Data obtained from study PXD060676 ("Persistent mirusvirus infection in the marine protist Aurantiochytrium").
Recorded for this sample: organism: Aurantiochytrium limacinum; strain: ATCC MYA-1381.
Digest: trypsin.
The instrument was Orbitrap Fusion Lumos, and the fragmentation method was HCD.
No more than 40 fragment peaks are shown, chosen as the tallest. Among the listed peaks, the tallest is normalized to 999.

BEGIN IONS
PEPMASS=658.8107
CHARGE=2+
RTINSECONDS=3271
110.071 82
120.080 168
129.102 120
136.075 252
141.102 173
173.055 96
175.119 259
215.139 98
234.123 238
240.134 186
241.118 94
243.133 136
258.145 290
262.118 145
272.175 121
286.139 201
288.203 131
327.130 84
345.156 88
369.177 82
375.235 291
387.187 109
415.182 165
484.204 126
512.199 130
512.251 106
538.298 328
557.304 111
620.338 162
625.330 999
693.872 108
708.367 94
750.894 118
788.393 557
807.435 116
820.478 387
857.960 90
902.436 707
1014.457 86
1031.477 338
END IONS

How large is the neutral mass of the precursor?
That works out to 1315.607 Da: (m/z − 1.00728) × 2.

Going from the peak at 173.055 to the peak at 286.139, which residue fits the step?
The peaks are 113.084 apart, matching leucine or isoleucine (L/I) with residue mass 113.084.

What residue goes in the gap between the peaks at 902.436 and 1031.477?
gap=129.041; residue=glutamate (E); residue mass=129.043

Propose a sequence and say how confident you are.
1. N[Deamidated]GLENYSYSLR (high)

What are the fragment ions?
- 175.119: y1+
- 288.203: y2+
- 375.235: y3+
- 538.298: y4+
- 625.330: y5+
- 788.393: y6+
- 902.436: y7+
- 1031.477: y8+
- 173.055: b2+
- 286.139: b3+
- 415.182: b4+
- 1014.457: y8-NH3+
- 512.199: b5-NH3+
- 258.145: a3+
- 387.187: a4+
- 215.139: internal-LE-CO
- 243.133: internal-LE
- 136.075: Y immonium

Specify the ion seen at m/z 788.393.
The peak at m/z 788.393 is assigned to y6+, which represents the last 6 residues (YSYSLR), charge 1+.

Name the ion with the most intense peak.
m/z 625.330, ion y5+, the last 5 residues (SYSLR), charge 1+.